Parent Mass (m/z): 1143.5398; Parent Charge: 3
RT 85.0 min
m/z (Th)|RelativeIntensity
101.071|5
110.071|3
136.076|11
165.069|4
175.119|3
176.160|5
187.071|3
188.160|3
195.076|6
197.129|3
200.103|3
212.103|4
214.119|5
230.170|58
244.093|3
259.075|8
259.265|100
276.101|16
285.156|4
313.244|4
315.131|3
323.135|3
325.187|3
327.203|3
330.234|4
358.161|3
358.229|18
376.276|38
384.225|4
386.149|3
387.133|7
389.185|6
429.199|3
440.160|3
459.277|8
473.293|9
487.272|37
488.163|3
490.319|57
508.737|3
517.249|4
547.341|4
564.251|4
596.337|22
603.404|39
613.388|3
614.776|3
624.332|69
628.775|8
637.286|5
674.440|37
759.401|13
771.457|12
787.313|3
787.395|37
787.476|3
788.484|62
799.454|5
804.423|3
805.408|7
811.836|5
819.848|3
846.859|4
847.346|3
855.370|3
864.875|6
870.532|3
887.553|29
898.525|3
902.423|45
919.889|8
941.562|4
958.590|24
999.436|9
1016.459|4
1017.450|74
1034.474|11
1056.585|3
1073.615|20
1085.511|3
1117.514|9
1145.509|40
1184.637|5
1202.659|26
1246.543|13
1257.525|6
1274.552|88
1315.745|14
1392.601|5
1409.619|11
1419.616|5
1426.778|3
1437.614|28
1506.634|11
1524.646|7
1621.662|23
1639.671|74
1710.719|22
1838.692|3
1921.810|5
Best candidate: [TMT6plex]-QEHYN[Deamidated]DQEYSDAQM[Oxidation]QLEDAVNALNK[TMT6plex]
Probability correct: 99%
Modified residues: a TMT 6/10/11-plex tag on the N-terminus, deamidation on N5, oxidation on M14 and a TMT 6/10/11-plex tag on K25
Formula: C139[13C]8H224N36[15N]2O54S
Calculated monoisotopic mass: 3427.5880 Da
Bond coverage: 23 of 24
Protein: Uncharacterized protein YtzC (ytzC, O32073)
Position in protein: 31-55
Precursor neutral mass: 3427.598 Da
Peak assignments: b8 1274.552; b6 1017.450; b11 1639.671; b3 624.332; y5 788.484; cleaved tag 230.170; y2 490.319; b5 902.423; b7 1145.509; y3 603.404; y1 376.276; b2 487.272; y4 674.440; b4 787.395; y6 887.553; b9 1437.614; y9 1202.659; y7 958.590; b11-H2O 1621.662; a3 596.337; b12 1710.719; y8 1073.615; b1 358.229; int(QM[Oxidation]) 276.101; y10 1315.745; a4 759.401; y5-NH3 771.457; Y immonium 136.076; a9 1409.619; b10-H2O 1506.634; b6-H2O 999.436; a7 1117.514; y2-NH3 473.293; b8-H2O^2 628.775; b13^2 919.889; a2 459.277; b10 1524.646; int(M[Oxidation]QL) 389.185; b8-NH3 1257.525; b9-H2O 1419.616; b14-CH4SO 1921.810; Q immonium 101.071; int(VN) 214.119; a1 330.234; int(AVN) 285.156; b12-H2O^2 846.859; y7-NH3 941.562; b7-H2O^2 564.251; y6-NH3 870.532; int(AQ) 200.103; int(N[Deamidated]DQE) 488.163; y11-NH3 1426.778; y8-NH3 1056.585; H immonium 110.071; int(DA) 187.071; int(DAQ) 315.131; int(LEDA) 429.199; int(DQ) 244.093; b12-NH3^2 847.346; int(LED) 358.161

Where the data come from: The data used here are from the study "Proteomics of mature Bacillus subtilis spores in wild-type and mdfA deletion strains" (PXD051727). Biological source: Bacillus subtilis PY79. Sample conditions: strain: PY79; material: mature spores; extract: high pH reversed-phase peptide fraction; fraction: 2. Digestion protease: trypsin. Instrument: Orbitrap Fusion.